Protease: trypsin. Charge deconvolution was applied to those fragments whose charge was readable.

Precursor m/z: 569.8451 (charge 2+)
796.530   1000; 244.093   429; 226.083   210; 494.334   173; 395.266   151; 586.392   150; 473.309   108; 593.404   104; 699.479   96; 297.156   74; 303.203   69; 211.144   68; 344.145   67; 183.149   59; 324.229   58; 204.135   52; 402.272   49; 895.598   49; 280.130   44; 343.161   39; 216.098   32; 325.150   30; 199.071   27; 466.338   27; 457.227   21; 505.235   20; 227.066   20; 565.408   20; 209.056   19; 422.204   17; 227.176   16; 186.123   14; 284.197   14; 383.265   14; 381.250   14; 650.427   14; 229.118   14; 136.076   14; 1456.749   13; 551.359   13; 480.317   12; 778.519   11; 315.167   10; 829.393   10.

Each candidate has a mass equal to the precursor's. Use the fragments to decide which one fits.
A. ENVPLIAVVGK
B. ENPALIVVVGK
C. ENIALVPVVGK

A, namely ENVPLIAVVGK. Counting the matched b and y ions gives 10 for A, 5 for B and 5 for C.

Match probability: 99%
Labelled peaks:
int. PL-CO: 183.149
y2-H2O: 186.123
y2: 204.135
int. PL: 211.144
a2: 216.098
b2-H2O: 226.083
b2-NH3: 227.066
int. LI: 227.176
b2: 244.093
int. IAV: 284.197
y3: 303.203
a3: 315.167
int. PLI: 324.229
b3-H2O: 325.150
b3: 343.161
int. IAVV: 383.265
int. PLIA: 395.266
y4: 402.272
b4-H2O: 422.204
y5: 473.309
int. PLIAV: 494.334
y6: 586.392
int. PLIAVV: 593.404
y7: 699.479
y8: 796.530
y9: 895.598